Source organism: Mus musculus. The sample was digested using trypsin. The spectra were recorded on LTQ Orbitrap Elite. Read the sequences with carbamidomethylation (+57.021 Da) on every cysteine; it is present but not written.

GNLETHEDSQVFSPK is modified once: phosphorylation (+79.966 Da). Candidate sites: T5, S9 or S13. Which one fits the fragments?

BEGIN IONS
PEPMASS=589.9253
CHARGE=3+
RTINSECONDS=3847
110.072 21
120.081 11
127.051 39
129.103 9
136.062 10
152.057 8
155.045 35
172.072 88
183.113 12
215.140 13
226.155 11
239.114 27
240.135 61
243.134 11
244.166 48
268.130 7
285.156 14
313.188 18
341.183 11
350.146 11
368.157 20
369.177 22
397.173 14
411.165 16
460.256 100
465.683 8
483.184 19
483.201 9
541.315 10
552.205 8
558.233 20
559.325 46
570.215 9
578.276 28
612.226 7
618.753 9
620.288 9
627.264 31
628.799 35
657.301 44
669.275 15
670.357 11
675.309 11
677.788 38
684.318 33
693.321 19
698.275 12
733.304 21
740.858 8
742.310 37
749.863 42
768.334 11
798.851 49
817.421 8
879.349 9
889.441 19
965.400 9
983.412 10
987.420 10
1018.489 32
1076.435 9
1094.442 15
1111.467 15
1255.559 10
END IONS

site: S13 | peptide: GNLETHEDSQVFS(ph)PK. S13 accounts for y3 at 411.165, y4 at 558.233 and y5 at 657.301, which S9 cannot do. Putting the modification on S13 matches y4 at 558.233, y10^2 at 627.264 and y5 at 657.301; putting it on T5 does not.

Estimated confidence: firm, 99%
Marked peaks: y2 = 244.166, y3 = 411.165, y4 = 558.233, y5 = 657.301, y8 = 987.420, y10^2 = 627.264, y11^2 = 677.788, y12^2 = 742.310, y13^2 = 798.851, b2 = 172.072, b3 = 285.156, b9 = 983.412, b10 = 1111.467, y1-H2O = 129.103, y2-H2O = 226.155, y3-H3PO4 = 313.188, y4-H3PO4 = 460.256, y5-H3PO4 = 559.325, y6-NH3 = 768.334, y8-H3PO4 = 889.441, y9-H3PO4 = 1018.489, y10-H3PO4^2 = 578.276, y10-NH3^2 = 618.753, y11-H3PO4^2 = 628.799, y11-NH3^2 = 669.275, y12-H3PO4^2 = 693.321, y12-H2O^2 = 733.304, y13-H3PO4^2 = 749.863, b2-NH3 = 155.045, b3-NH3 = 268.130, b4-NH3 = 397.173, b8-NH3 = 879.349, b9-H2O = 965.400, b9-H2O^2 = 483.201, b10-NH3 = 1094.442, internal LE-CO = 215.140, internal TH = 239.114, internal LE = 243.134, internal ETH-H2O = 350.146, internal ETH = 368.157, internal THED = 483.184, H immonium = 110.072, F immonium = 120.081